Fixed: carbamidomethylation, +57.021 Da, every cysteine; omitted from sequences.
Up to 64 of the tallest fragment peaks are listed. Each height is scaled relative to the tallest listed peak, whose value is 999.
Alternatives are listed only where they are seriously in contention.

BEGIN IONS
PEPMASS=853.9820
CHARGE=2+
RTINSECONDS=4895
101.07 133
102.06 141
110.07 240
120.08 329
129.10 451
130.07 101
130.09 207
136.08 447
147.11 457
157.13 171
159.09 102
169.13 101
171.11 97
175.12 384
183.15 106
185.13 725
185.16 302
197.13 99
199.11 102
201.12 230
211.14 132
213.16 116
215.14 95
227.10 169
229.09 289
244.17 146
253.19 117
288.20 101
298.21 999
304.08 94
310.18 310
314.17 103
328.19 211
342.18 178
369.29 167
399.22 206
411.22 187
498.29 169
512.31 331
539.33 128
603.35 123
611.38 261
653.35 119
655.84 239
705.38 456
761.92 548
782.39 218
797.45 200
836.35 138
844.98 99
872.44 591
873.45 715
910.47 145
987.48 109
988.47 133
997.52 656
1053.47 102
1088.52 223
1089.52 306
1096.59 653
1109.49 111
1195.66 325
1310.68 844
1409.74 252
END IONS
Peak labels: 298.21 b(3) | 1310.68 y(11) | 185.13 b(2) | 997.52 y(8) | 1096.59 y(9) | 761.92 y(13) 2+ | 147.11 y(1) | 705.38 y(12) 2+ | 129.10 y(1)-H2O | 136.08 immonium Y | 512.31 b(5) | 1195.66 y(10) | 310.18 y(2) | 185.16 int. LV-CO | 611.38 b(6) | 1409.74 y(12) | 655.84 y(11) 2+ | 782.39 y(6) | 328.19 int. LVD | 130.09 y(1)-NH3 | 399.22 int. ALVD | 797.45 y(14) 2+ | 411.22 y(3) | 157.13 a(2) | 910.47 y(7) | 102.06 immonium E | 653.35 y(5) | 213.16 int. LV | 314.17 int. VDV | 844.98 precursor-H2O 2+ | 197.13 int. LT-H2O | 215.14 int. LT
Potential peptides:
  LALVDVVSKEELTYK (prob. 0.99)
Modifications: none; Theoretical neutral mass: 1705.9502 Da; Intensity explained: 63%; Bond coverage: 13 of 14; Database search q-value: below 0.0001; Species: Marchantia polymorpha; Residues the ladder does not order: E11-L12

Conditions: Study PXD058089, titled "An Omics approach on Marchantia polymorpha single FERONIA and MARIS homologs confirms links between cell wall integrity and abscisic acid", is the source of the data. The sample analysed here came from Marchantia polymorpha. The sample: run type: fraction series; material: thallus with rhizoids; pooled conditions: Tak-1, Tak-2, Mpfer-1, Mpmri-1; extract: strong cation exchange fractionation; fraction: SCX fraction 8. Enzyme: trypsin. Peptides were fragmented with HCD and the spectra were recorded on Q Exactive Plus.